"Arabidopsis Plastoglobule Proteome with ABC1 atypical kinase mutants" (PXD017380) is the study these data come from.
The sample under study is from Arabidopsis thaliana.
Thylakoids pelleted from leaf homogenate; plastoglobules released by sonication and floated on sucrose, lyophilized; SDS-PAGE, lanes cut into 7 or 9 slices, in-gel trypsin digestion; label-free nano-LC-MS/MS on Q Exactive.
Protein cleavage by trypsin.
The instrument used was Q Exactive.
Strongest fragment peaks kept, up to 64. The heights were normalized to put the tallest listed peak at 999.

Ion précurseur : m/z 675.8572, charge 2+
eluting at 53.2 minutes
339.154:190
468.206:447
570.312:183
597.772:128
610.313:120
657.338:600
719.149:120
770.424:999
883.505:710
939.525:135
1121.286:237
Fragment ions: 570.312 y4+, 657.338 y5+, 770.424 y6+, 883.505 y7+, 468.206 b5+
Plausible peptides:
1) [Gln->pyro-Glu]-QVAGEILSFFTR (confidence 90%)
Mods: cyclisation to pyroglutamate on the N-terminus
Chemical formula: C63H95N15O18
Mass error: +1.4 ppm
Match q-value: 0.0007
Measured neutral mass: 1349.700 Da